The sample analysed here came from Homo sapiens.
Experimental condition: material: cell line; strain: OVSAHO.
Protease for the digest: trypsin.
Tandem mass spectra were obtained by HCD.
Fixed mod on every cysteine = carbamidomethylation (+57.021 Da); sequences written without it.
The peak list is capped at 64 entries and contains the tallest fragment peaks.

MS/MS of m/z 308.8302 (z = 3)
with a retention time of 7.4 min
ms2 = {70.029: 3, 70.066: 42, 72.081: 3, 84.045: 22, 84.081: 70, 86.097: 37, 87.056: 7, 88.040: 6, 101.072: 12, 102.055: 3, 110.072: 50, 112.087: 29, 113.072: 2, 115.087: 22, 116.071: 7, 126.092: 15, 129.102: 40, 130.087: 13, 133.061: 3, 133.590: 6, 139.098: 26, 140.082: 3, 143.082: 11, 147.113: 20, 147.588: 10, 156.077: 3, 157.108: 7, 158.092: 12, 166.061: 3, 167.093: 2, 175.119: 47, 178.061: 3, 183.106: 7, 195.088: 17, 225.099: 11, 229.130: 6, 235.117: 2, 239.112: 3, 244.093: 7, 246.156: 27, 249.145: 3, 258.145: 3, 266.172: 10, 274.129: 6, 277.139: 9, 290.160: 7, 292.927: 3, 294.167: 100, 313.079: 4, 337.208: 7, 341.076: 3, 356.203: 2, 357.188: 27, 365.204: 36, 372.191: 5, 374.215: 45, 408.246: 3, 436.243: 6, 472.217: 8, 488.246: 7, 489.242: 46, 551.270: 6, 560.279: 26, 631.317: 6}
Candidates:
* RHAADQAR: 0.99
Mods: none
Molecular formula: C36H61N17O12
Precursor mass error: +0.2 ppm
Matched intensity: 61%
Bond coverage: 6 of 7
Species: Homo sapiens
Residues the ladder does not order: R1-H2
Fragment matches: 294.167 is b2 | 110.072 is immonium H | 175.119 is y1 | 489.242 is y4 | 374.215 is y3 | 365.204 is b3 | 112.087 is immonium R-NH3 | 357.188 is y3-NH3 | 246.156 is y2 | 560.279 is y5 | 115.087 is int(AA-CO) | 84.045 is immonium Q-NH3 | 101.072 is immonium Q | 158.092 is y1-NH3 | 143.082 is int(AA) | 266.172 is a2 | 147.588 is b2^2 | 277.139 is b2-NH3 | 472.217 is y4-NH3 | 244.093 is int(DQ) | 337.208 is a3 | 183.106 is b3^2 | 157.108 is y1-H2O | 229.130 is y2-NH3 | 88.040 is immonium D | 551.270 is b5 | 436.243 is b4 | 631.317 is y6 | 408.246 is a4 | 356.203 is y3-H2O